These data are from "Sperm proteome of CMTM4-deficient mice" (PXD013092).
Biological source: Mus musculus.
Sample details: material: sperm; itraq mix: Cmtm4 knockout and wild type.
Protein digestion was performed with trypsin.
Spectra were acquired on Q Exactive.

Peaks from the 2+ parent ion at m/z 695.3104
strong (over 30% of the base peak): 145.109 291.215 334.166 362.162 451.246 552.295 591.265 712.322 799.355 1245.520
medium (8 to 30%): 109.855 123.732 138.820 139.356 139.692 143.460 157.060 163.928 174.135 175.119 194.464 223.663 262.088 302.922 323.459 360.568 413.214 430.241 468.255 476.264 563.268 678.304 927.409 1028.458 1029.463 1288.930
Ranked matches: {"(itraq4)-GC(cam)TQSC(cam)TC(cam)K(itraq4)": "99%"}
Mods: an iTRAQ 4-plex tag on the N-terminus, carbamidomethylation on C2, carbamidomethylation on C6, carbamidomethylation on C8 and an iTRAQ 4-plex tag on K9
Elemental formula: C47[13C]6H92N16[15N]2O19S3
Theoretical neutral mass: 1388.6090 Da
Mass error: -2.0 ppm
Backbone bonds with an ion: 7 of 8
Residues the ladder does not order: G1-C2
Annotation:
mz,ion
799.355,y5
291.215,y1
334.166,a2
451.246,y2
552.295,y3
145.109,tag ion
362.162,b2
712.322,y4
591.265,b4
1029.463,y7 13C
927.409,y6
678.304,b5
1028.458,y7
174.135,a1
262.088,int C(cam)T